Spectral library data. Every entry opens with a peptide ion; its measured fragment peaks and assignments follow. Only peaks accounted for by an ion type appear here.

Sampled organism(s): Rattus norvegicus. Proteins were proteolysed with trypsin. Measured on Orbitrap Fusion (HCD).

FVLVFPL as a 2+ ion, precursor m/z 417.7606
120.081	61	imm. F
132.102	5	y1
185.166	9	int VL-CO
213.159	16	int VL
219.149	33	a2
229.155	100	y2
247.144	44	b2
360.228	46	b3
376.224	7	y3
431.303	11	a4
459.296	20	b4
606.366	5	b5
Chance of being right: 95%

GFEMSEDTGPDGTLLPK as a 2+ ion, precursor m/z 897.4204
120.081	45	imm. F
127.086	10	int GP-CO
129.102	17	y1-H2O
147.113	12	y1
155.081	11	int GP
177.102	45	a2
205.097	58	b2
217.081	8	int SE
226.155	11	y2-H2O
244.165	100	y2
334.140	57	b3
357.250	16	y3
470.334	8	y4
628.408	15	y6
663.244	9	b6-H2O
840.488	22	y8
998.541	50	y10
1113.595	37	y11
1242.626	35	y12
1329.644	60	y13
1460.686	17	y14
1550.664	9	b15
Chance of being right: 99%